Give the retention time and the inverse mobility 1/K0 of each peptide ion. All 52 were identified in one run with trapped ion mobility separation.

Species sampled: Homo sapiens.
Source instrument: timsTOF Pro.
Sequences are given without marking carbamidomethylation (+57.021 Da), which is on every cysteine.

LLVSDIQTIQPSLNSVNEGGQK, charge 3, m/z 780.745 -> 1/K0 0.933, RT 72.3 min
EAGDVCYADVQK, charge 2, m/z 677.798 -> 1/K0 0.942, RT 31.7 min
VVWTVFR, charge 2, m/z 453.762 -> 1/K0 0.805, RT 60.8 min
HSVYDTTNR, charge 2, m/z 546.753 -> 1/K0 0.857, RT 12.1 min
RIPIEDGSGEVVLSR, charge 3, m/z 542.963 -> 1/K0 0.876, RT 48.6 min
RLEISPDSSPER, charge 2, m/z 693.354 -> 1/K0 0.973, RT 30.4 min
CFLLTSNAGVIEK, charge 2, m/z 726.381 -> 1/K0 1.023, RT 61.6 min
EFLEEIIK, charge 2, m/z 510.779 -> 1/K0 0.847, RT 67.8 min
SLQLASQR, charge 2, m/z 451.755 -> 1/K0 0.812, RT 24.5 min
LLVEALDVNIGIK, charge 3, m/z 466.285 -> 1/K0 0.763, RT 58.7 min
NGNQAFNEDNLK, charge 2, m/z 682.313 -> 1/K0 0.960, RT 31.4 min
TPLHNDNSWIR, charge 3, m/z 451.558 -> 1/K0 0.773, RT 35.7 min
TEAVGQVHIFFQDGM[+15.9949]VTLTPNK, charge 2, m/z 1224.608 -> 1/K0 1.324, RT 72.6 min
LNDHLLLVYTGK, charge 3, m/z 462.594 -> 1/K0 0.802, RT 56.7 min
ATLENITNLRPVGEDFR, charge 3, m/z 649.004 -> 1/K0 0.898, RT 64.4 min
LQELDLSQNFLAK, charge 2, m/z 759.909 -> 1/K0 1.033, RT 71.8 min
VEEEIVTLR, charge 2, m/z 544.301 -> 1/K0 0.881, RT 46.4 min
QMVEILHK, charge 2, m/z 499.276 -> 1/K0 0.830, RT 32.5 min
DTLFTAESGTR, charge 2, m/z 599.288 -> 1/K0 0.910, RT 41.6 min
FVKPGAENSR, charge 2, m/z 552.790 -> 1/K0 0.870, RT 14.5 min
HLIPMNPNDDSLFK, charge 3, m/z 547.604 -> 1/K0 0.877, RT 62.4 min
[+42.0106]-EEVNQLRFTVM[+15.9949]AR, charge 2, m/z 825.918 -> 1/K0 1.080, RT 66.5 min
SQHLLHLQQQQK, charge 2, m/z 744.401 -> 1/K0 1.023, RT 19.3 min
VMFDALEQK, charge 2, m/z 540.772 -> 1/K0 0.881, RT 51.2 min
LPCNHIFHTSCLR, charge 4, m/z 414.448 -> 1/K0 0.769, RT 36.3 min
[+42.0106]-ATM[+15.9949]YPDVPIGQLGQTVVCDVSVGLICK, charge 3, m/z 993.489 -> 1/K0 1.057, RT 102.4 min
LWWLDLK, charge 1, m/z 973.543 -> 1/K0 1.181, RT 86.4 min
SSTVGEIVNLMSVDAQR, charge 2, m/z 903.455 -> 1/K0 1.109, RT 80.1 min
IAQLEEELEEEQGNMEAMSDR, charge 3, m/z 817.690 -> 1/K0 0.943, RT 73.6 min
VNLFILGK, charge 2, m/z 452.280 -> 1/K0 0.801, RT 68.6 min
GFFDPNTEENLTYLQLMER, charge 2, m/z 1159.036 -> 1/K0 1.234, RT 93.7 min
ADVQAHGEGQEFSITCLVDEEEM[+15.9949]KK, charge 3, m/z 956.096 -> 1/K0 1.162, RT 61.7 min
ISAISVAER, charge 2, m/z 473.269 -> 1/K0 0.810, RT 35.7 min
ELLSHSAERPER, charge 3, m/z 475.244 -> 1/K0 0.789, RT 20.0 min
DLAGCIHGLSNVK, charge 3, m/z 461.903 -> 1/K0 0.838, RT 50.6 min
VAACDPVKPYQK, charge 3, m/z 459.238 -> 1/K0 0.807, RT 26.3 min
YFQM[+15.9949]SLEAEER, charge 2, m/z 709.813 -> 1/K0 0.976, RT 39.9 min
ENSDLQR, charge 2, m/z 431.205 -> 1/K0 0.768, RT 0.7 min
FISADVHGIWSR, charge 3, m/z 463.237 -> 1/K0 0.807, RT 56.9 min
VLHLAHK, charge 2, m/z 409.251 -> 1/K0 0.770, RT 0.6 min
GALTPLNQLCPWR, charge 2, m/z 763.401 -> 1/K0 1.015, RT 73.6 min
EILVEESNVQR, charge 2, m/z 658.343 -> 1/K0 0.947, RT 38.9 min
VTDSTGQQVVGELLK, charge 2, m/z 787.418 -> 1/K0 1.050, RT 62.7 min
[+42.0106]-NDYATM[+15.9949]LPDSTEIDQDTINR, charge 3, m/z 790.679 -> 1/K0 0.915, RT 57.6 min
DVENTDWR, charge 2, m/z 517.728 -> 1/K0 0.837, RT 32.0 min
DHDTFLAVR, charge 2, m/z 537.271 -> 1/K0 0.877, RT 39.1 min
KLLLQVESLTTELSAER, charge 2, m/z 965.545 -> 1/K0 1.179, RT 75.3 min
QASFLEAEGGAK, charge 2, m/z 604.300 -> 1/K0 0.924, RT 29.6 min
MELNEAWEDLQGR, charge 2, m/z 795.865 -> 1/K0 1.045, RT 69.0 min
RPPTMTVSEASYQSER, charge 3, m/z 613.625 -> 1/K0 0.811, RT 33.3 min
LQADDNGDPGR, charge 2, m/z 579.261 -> 1/K0 0.860, RT 17.3 min
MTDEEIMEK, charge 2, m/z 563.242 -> 1/K0 0.870, RT 32.6 min